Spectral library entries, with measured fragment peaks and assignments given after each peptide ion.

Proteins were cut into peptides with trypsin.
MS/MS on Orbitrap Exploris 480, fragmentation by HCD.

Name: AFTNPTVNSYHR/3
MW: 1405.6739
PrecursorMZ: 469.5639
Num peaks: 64
110.071 55 imm(H)
113.035 29
120.081 999 imm(F)
129.066 70
129.102 30
136.076 54 imm(Y)
171.076 48
171.113 100 internal PT-CO
172.071 25
173.128 28
175.119 152 y_1
181.061 36
181.097 48 internal PT-H2O
183.113 30
188.103 40 internal TN-CO
191.118 762 a_2
198.087 39 internal TN-H2O
199.071 41
199.108 103 internal PT
211.107 22
212.103 30 internal NP
216.098 201 internal TN
219.113 233 b_2
221.128 34 internal FT-CO
228.134 30
249.123 31 internal FT
280.166 33
302.150 26 b_3-H2O
312.178 87 y_2
320.160 43 b_3
325.166 42
338.661 44 y_5++
345.156 27
351.830 34
356.205 70
388.197 49 y_6++
416.192 33 b_4-H2O
438.720 51 y_7++
472.277 32
475.241 75 y_3
478.242 53 y_8-H2O++
478.735 81 y_8-NH3++
487.246 621 y_8++
506.234 25
527.241 36
535.756 51 y_9-NH3++
544.267 59 y_9++
549.751 29
562.273 159 y_4
586.278 25 y_10-NH3++
591.269 22
614.290 27 b_6-H2O
659.286 38 y_5-NH3
676.316 435 y_5
687.286 28
711.404 84
758.356 25 y_6-NH3
775.385 309 y_6
859.410 25 y_7-NH3
876.432 222 y_7
886.418 43
955.470 22 y_8-H2O
956.459 25 y_8-NH3
973.484 335 y_8
Match confidence: 99%